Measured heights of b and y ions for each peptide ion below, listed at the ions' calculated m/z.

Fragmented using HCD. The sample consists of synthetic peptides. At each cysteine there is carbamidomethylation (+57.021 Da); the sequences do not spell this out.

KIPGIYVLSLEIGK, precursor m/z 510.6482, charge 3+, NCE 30
m=646.377;h=1.000 y6
m=759.461;h=0.705 y7
m=672.408;h=0.527 b6
m=771.476;h=0.376 b7
m=509.345;h=0.372 b5
m=317.218;h=0.240 y3
m=559.345;h=0.222 y5
m=858.529;h=0.202 y8
m=204.134;h=0.193 y2
m=446.261;h=0.179 y4
m=147.113;h=0.089 y1
m=380.234;h=0.059 y7^2
m=884.560;h=0.053 b8
m=242.186;h=0.046 b2
m=396.261;h=0.032 b4
m=386.242;h=0.032 b7^2
m=1021.593;h=0.024 y9
m=336.708;h=0.021 b6^2

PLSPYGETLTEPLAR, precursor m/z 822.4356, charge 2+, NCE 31
m=1346.695;h=1.000 y12
m=298.176;h=0.956 b3
m=211.144;h=0.810 b2
m=673.851;h=0.687 y12^2
m=1086.579;h=0.586 y10
m=456.293;h=0.549 y4
m=900.515;h=0.512 y8
m=717.367;h=0.428 y13^2
m=686.383;h=0.427 y6
m=1433.727;h=0.402 y13
m=1249.642;h=0.294 y11
m=799.467;h=0.265 y7
m=175.119;h=0.183 y1
m=1029.557;h=0.166 y9
m=585.336;h=0.158 y5
m=744.356;h=0.081 b7
m=845.404;h=0.070 b8
m=1546.811;h=0.055 y14
m=615.314;h=0.048 b6
m=558.292;h=0.046 b5
m=246.156;h=0.035 y2
m=625.325;h=0.034 y11^2
m=395.229;h=0.028 b4

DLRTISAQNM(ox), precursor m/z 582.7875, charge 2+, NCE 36
m=885.479;h=1.000 b8
m=166.053;h=0.798 y1
m=280.096;h=0.745 y2
m=757.420;h=0.570 b7
m=686.383;h=0.443 b6
m=599.351;h=0.373 b5
m=999.522;h=0.175 b9
m=385.219;h=0.138 b3
m=486.267;h=0.135 b4
m=443.243;h=0.086 b8^2
m=408.155;h=0.062 y3
m=379.214;h=0.050 b7^2
m=229.118;h=0.048 b2
m=479.192;h=0.032 y4
m=343.695;h=0.027 b6^2
m=936.457;h=0.017 y8
m=566.224;h=0.014 y5
m=500.265;h=0.012 b9^2

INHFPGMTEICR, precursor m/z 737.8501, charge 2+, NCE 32
m=963.439;h=1.000 y8
m=365.193;h=0.423 b3
m=1110.507;h=0.174 y9
m=512.262;h=0.068 b4
m=866.386;h=0.052 y7
m=448.234;h=0.034 y3
m=175.119;h=0.033 y1
m=482.223;h=0.024 y8^2
m=624.287;h=0.023 y10^2
m=1247.566;h=0.023 y10
m=678.324;h=0.020 y5
m=335.150;h=0.015 y2
m=555.757;h=0.013 y9^2
m=681.308;h=0.012 y11^2
m=809.364;h=0.012 y6
m=577.276;h=0.011 y4
m=228.134;h=0.009 b2